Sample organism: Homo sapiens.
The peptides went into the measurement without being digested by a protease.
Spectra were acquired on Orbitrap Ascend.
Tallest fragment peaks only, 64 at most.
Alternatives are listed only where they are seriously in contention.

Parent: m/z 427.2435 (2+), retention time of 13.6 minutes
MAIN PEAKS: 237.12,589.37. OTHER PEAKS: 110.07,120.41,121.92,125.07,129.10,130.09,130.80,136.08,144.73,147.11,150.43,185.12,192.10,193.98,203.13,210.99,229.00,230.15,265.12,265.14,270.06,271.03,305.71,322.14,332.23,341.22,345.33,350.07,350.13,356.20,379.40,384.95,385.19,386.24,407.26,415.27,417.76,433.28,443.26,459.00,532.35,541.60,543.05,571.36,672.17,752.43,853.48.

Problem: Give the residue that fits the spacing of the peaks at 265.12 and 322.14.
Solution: Gap of 57.02 observed, consistent with residue mass 57.02 for glycine (G).

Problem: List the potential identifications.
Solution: TYGVTKGK
Certainty: very high, 99%
Other candidates: none close

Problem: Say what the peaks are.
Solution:
* 129.10 = y1-H2O
* 130.09 = y1-NH3
* 136.08 = immonium Y
* 147.11 = y1
* 230.15 = int TK
* 237.12 = a2
* 265.12 = b2
* 322.14 = b3
* 332.23 = y3
* 386.24 = int GVTK
* 415.27 = y4-H2O
* 433.28 = y4
* 532.35 = y5
* 571.36 = y6-H2O
* 589.37 = y6
* 752.43 = y7
* 853.48 = p

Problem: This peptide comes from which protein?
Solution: Heterogeneous nuclear ribonucleoprotein U-like protein 2 (HNRNPUL2, Q1KMD3), residues 284 to 291.